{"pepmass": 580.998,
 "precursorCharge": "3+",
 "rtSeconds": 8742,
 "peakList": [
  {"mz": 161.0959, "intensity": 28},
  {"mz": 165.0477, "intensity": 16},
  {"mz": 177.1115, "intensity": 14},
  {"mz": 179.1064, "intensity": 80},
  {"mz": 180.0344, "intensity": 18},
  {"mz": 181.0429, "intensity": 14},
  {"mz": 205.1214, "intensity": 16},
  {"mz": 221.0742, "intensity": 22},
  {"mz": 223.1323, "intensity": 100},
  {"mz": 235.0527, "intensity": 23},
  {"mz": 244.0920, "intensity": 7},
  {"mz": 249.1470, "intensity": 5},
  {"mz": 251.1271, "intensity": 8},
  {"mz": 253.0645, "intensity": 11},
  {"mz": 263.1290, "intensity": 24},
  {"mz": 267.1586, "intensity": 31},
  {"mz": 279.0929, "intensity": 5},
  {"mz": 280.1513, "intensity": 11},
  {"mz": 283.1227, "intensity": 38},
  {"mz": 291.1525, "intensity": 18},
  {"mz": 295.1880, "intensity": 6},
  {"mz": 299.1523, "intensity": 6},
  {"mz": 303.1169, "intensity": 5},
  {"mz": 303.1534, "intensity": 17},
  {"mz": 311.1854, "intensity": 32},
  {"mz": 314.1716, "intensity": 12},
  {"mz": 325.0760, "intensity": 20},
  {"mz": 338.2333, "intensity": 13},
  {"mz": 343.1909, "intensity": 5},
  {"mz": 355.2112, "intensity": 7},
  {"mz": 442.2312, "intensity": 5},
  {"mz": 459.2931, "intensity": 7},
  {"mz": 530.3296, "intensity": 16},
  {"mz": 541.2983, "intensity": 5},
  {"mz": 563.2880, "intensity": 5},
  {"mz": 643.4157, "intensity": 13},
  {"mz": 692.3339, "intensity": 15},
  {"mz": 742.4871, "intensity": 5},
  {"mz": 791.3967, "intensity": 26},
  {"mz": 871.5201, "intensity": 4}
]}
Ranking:
- DQIEALVTEVIAALGAK - fairly high, 90%
PTMs: none
Formula: C77H133N19O26
Bond coverage: 6 of 16
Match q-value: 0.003
Measured neutral mass: 1739.972 Da
Explained peaks: b2 = 244.0920, y5 = 459.2931, y6 = 530.3296, y7 = 643.4157, y8 = 742.4871, y9 = 871.5201

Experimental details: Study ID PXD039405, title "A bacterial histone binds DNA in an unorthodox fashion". Sample conditions: organism: Bdellovibrio bacteriovorus; material: cells; extract: whole cell extract; method: Q Exactive, HCD, 120 min gradient. Protease for the digest: trypsin. The fragmentation method was HCD.